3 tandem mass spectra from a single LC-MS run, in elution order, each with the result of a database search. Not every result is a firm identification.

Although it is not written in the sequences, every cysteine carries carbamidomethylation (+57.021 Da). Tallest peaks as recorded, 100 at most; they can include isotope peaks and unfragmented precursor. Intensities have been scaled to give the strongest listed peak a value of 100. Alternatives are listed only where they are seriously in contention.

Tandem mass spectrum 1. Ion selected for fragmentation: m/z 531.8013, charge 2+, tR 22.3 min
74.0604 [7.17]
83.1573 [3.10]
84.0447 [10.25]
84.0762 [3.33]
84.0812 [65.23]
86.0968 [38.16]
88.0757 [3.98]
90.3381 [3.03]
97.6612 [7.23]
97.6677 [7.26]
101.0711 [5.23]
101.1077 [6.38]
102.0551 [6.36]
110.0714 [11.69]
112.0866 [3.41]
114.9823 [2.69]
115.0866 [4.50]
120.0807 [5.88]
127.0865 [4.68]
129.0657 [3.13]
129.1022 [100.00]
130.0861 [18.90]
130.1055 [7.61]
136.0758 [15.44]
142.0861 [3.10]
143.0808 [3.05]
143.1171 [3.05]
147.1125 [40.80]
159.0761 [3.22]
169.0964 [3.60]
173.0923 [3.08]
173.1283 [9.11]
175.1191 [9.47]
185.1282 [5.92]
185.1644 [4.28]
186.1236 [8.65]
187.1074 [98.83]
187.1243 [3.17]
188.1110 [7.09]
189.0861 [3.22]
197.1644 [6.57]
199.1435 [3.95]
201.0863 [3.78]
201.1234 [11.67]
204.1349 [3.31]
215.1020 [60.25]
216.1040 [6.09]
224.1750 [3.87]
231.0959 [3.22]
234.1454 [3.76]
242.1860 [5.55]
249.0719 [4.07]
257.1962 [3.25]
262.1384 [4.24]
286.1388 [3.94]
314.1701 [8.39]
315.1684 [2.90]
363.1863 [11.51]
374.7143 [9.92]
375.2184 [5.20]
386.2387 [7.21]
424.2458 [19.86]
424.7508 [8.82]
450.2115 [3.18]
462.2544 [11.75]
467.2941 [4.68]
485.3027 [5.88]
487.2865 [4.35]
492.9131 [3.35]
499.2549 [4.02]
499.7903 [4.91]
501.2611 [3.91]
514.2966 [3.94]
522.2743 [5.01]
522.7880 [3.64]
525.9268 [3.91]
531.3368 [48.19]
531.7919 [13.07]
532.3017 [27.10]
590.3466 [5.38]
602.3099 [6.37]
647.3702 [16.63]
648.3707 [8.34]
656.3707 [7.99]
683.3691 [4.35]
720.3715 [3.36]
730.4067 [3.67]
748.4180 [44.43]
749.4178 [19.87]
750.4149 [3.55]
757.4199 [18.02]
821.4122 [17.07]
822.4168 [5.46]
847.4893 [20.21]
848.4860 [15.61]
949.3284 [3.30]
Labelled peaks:
y1: 147.1125
y2: 262.1384
y3: 363.1863
y4: 462.2544
y5: 590.3466
y6: 647.3702
y7: 748.4180
y7++: 374.7143
y8: 847.4893
y8++: 424.2458
b2: 215.1020
b3: 314.1701
y1-H2O: 129.1022
y1-NH3: 130.0861
y7-H2O: 730.4067
a2: 187.1074
int(TG): 159.0761
int(VT-CO): 173.1283
int(GK): 186.1236
int(VV): 199.1435
int(VT): 201.1234
int(VTGK): 386.2387
immonium T: 74.0604
immonium K-NH3: 84.0812
immonium K: 101.1077
y1-H2O isotope: 130.1055
a2 isotope: 188.1110
b2 isotope: 216.1040
y7++ isotope: 375.2184
y8++ isotope: 424.7508
y6 isotope: 648.3707
y7 isotope: 749.4178
y7 2nd isotope: 750.4149
y8 isotope: 848.4860
Top candidate: DVVTGKVTDK with an M+1 precursor
Chance of being right: 0.90
Chemical formula: C45H80N12O17 | Cleavages seen: 8 of 9 | Neutral mass: 1061.588 Da (M+1 peak)

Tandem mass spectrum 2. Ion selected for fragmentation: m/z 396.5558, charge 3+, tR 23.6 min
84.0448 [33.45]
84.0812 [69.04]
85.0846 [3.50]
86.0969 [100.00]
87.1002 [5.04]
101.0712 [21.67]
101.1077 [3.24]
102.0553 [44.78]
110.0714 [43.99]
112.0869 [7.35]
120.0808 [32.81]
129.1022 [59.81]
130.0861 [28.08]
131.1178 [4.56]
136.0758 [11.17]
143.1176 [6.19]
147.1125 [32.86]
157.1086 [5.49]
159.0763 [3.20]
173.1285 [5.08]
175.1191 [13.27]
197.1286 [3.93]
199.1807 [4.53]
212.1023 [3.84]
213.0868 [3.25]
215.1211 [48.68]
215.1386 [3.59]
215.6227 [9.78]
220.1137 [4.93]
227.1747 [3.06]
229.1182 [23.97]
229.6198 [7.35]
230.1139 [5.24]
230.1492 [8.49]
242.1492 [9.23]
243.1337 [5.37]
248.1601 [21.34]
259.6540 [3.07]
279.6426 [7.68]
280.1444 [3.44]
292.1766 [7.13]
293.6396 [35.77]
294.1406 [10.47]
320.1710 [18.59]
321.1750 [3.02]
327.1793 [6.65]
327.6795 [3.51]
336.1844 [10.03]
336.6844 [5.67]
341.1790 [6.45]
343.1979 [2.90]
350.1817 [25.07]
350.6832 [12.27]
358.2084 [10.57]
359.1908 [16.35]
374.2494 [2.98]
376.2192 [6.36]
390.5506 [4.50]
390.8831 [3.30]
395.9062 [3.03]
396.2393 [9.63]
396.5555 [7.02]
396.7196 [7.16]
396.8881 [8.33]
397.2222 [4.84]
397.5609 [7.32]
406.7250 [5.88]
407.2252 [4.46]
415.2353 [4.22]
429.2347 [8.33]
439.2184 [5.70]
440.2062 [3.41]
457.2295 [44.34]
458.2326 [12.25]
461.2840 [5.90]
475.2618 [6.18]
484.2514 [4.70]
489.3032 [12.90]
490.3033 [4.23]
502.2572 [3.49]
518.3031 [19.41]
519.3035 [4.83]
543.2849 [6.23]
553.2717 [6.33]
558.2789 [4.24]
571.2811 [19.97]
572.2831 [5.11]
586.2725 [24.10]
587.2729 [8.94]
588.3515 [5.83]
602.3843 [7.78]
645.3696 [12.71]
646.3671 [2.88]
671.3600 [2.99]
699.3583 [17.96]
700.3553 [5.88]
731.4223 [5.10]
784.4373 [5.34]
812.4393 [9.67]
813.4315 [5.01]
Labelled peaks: nothing assigned
Top candidate: no reliable match
Neutral mass: 1186.646 Da

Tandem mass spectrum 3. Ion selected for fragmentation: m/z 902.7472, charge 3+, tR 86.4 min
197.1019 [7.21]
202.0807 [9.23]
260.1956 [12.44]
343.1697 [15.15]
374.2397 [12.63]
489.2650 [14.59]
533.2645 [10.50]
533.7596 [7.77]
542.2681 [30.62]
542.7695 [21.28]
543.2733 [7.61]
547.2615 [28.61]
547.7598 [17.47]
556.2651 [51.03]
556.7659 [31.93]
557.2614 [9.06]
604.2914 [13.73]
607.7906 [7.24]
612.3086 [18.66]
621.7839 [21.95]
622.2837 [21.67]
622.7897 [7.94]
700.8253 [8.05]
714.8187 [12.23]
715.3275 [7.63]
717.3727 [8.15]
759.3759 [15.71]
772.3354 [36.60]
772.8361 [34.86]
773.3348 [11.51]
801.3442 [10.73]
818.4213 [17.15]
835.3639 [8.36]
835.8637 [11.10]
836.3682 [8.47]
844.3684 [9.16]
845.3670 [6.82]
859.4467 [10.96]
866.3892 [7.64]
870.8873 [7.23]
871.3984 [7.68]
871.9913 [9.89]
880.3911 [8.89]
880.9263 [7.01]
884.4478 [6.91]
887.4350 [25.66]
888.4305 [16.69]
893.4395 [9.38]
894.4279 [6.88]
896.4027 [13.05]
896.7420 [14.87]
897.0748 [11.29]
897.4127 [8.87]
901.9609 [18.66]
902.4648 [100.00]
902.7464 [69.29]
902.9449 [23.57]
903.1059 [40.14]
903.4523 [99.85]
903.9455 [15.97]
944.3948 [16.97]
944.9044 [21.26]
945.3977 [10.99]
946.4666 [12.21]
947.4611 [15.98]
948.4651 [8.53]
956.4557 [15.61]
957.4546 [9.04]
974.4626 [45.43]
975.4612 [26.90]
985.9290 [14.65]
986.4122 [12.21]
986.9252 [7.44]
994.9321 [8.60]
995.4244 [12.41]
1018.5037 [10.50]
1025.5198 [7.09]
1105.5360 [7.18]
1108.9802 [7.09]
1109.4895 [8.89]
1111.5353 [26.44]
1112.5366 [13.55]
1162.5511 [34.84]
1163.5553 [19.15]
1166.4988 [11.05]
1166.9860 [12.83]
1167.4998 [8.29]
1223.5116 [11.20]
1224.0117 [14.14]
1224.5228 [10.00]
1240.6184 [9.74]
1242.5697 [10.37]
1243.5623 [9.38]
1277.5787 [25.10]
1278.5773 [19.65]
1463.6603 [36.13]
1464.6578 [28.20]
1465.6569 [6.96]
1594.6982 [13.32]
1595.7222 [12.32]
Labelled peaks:
y2: 260.1956
y3: 374.2397
y4: 489.2650
y5: 604.2914
y6: 717.3727
y7: 818.4213
y8: 947.4611
y9: 1018.5037
y10: 1105.5360
y11: 1162.5511
y12: 1277.5787
y13: 1463.6603
y14: 1594.6982
y15++: 866.3892
b3: 343.1697
b6: 612.3086
b7: 759.3759
b8: 887.4350
b9: 974.4626
b10: 1111.5353
b10++: 556.2651
b11: 1242.5697
b11++: 621.7839
b12++: 714.8187
b13++: 772.3354
b15++: 844.3684
b17++: 944.3948
b18++: 994.9321
b20++: 1108.9802
b21++: 1166.4988
b22++: 1223.5116
b2-NH3: 197.1019
b9-H2O: 956.4557
b10-H2O++: 547.2615
b15-H2O++: 835.3639
b15-NH3++: 835.8637
b16-H2O++: 870.8873
b18-H2O++: 985.9290
b18-NH3++: 986.4122
a9: 946.4666
p-H2O+++: 896.4027
b10-H2O++ isotope: 547.7598
b10++ isotope: 556.7659
b11++ isotope: 622.2837
b11++ 2nd isotope: 622.7897
b13++ isotope: 772.8361
b13++ 2nd isotope: 773.3348
b15-NH3++ isotope: 836.3682
b8 isotope: 888.4305
p-H2O+++ isotope: 896.7420
p-H2O+++ 2nd isotope: 897.0748
p-H2O+++ 3rd isotope: 897.4127
b17++ isotope: 944.9044
b17++ 2nd isotope: 945.3977
y8 isotope: 948.4651
b9-H2O isotope: 957.4546
b9 isotope: 975.4612
b20++ isotope: 1109.4895
b10 isotope: 1112.5366
y11 isotope: 1163.5553
b22++ isotope: 1224.0117
b22++ 2nd isotope: 1224.5228
b11 isotope: 1243.5623
y12 isotope: 1278.5773
y13 isotope: 1464.6578
y13 2nd isotope: 1465.6569
Top candidate: RGEPTAFQSHMWDGSAETLDDNIK with an M+1 precursor
Chance of being right: 0.99
Chemical formula: C115H173N33O41S | Cleavages seen: 18 of 23 | Neutral mass: 2705.220 Da (M+1 peak)

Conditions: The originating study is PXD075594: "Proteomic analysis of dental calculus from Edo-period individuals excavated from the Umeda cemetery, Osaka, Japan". Palaeoproteomic analysis of dental calculus from premodern commoners buried in an urban cemetery, used to identify dietary proteins and assess the accessibility of food items. Calculus from each individual was extracted separately, and EDTA and pellet fractions were analysed by LC-MS/MS alongside bone collagen stable isotope analysis. Sample conditions: organism: Homo sapiens; material: dental calculus (archaeological). Proteins were cut into peptides with trypsin. Fragment spectra were generated by HCD and measured on Q Exactive Plus.